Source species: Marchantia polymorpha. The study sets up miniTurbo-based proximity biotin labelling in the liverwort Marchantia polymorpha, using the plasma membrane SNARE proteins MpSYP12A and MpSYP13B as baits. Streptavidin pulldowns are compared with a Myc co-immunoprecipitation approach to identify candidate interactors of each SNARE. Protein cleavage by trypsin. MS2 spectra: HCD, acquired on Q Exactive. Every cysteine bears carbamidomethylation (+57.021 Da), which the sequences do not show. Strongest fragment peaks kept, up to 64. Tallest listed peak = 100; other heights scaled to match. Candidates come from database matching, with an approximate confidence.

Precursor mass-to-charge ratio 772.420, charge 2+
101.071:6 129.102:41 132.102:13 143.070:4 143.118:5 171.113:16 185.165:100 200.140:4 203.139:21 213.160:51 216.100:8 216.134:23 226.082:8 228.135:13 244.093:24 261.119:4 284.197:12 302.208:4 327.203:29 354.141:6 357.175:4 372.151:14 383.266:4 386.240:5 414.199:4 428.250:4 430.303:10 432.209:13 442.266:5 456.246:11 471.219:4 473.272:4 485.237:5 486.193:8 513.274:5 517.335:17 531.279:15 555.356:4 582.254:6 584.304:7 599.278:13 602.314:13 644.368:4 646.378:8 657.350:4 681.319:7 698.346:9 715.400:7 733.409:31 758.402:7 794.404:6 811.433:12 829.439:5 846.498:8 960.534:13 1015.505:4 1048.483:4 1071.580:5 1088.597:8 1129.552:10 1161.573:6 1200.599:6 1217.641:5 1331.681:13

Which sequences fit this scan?
VINEQNISESKVAL
ID confidence: confident, 99%

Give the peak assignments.
185.17 is a2 | 213.16 is b2 | 733.41 is y7 | 327.20 is b3 | 244.09 is int. NE | 216.13 is int. SK | 203.14 is y2 | 517.34 is y5 | 171.11 is int. VA | 372.15 is int. NEQ | 432.21 is int. SESK | 960.53 is y9 | 1331.68 is y12 | 132.10 is y1 | 228.14 is int. IN | 811.43 is b7 | 284.20 is y3-H2O | 456.25 is b4 | 430.30 is y4 | 698.35 is b6 | 846.50 is y8 | 1088.60 is y10 | 486.19 is int. NEQN | 216.10 is int. NE-CO | 226.08 is int. NE-H2O | 646.38 is y6 | 584.30 is b5 | 715.40 is y7-H2O | 681.32 is b6-NH3 | 101.07 is Imm-Q | 354.14 is int. NEQ-H2O | 794.40 is b7-NH3 | 1217.64 is y11 | 143.12 is int. VA-CO | 386.24 is int. SKVA | 485.24 is int. INEQ | 357.18 is int. INE | 302.21 is y3 | 200.14 is int. IN-CO | 428.25 is a4

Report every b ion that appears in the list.
b2, b3, b4, b5, b6 and b7.